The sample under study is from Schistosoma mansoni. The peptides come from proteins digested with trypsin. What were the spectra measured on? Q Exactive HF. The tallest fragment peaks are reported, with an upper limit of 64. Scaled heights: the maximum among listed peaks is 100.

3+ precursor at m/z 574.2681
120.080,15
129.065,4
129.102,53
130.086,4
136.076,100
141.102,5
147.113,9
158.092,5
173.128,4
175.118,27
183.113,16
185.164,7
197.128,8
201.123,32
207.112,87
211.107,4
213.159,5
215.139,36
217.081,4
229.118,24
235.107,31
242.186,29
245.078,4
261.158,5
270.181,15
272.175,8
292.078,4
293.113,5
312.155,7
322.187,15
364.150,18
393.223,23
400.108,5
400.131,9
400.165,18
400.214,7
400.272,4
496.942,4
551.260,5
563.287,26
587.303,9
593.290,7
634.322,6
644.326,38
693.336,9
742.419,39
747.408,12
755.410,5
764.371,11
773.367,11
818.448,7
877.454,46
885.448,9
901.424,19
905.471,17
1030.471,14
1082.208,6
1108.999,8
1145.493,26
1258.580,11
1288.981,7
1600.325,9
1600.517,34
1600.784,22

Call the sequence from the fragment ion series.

The precursor is at m/z 574.2681, its charge is 3+, and its neutral mass is 1719.782 Da.

y ions: C-terminus first, starting mass water plus a proton (19.018):
y1 175.118: +156.100 = R
y2 322.187: +147.069 = F
y3 393.223: +71.036 = A
y4 587.303: +194.080 = H(+57.02)
y5 644.326: +57.023 = G
y6 773.367: +129.041 = E
y7 901.424: +128.057 = Q
y8 1030.471: +129.047 = E
y9 1145.493: +115.022 = D
y10 1258.580: +113.087 = L/I
MH+ - last y ion: 462.21 = residues not identified by this step

Take a proton (1.007) as the start and read the b series from the N-terminus:
b2 235.107: +234.100 = a gap that could be A + Y, or F + S, or H + P
b3 364.150: +129.043 = E

From b 364.150, y 1258.580 and the neutral mass: 99.07 = V

Putting the steps together: [234.100]EVLDEQEGH[+57.0215]AFR. This is not a full sequence. Any L could be I.

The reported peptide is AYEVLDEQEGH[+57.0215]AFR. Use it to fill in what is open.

The gap of 234.100 is AY, calculated 234.100.
Calculated mass 1719.785 Da; observed 1719.782 Da.

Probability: 90%
What each peak is:
175.118: y1 +R
322.187: y2 +F
393.223: y3 +A
587.303: y4 +H[+57.0215]
644.326: y5 +G
773.367: y6 +E
901.424: y7 +Q
1030.471: y8 +E
1145.493: y9 +D
1258.580: y10 +L
235.107: b2 +AY
364.150: b3 +E
158.092: y1-NH3
207.112: a2
185.164: int VL-CO
201.123: int EV-CO
211.107: int EV-H2O
213.159: int VL
217.081: int DE-CO
229.118: int EV
245.078: int DE
293.113: int YE
120.080: Imm-F
136.076: Imm-Y